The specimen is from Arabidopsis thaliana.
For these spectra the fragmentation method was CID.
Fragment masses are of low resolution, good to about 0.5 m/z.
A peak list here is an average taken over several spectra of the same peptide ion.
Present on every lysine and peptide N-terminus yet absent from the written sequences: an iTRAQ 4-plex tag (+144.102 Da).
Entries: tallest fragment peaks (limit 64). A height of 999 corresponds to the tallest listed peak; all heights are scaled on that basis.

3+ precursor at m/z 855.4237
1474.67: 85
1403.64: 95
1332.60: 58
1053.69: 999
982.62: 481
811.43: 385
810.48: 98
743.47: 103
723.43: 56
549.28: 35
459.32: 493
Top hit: AAEDTPPATASSDSSSTTAAAAPAK (prob. 60%)
Fragment ions:
1474.67: 85 ?
1403.64: 95 ?
1332.60: 58 ?
1053.69: 999 b22 2+
982.62: 481 b20 2+
811.43: 385 ?
810.48: 98 b16 2+
743.47: 103 y7
723.43: 56 b14 2+
549.28: 35 ?
459.32: 493 y3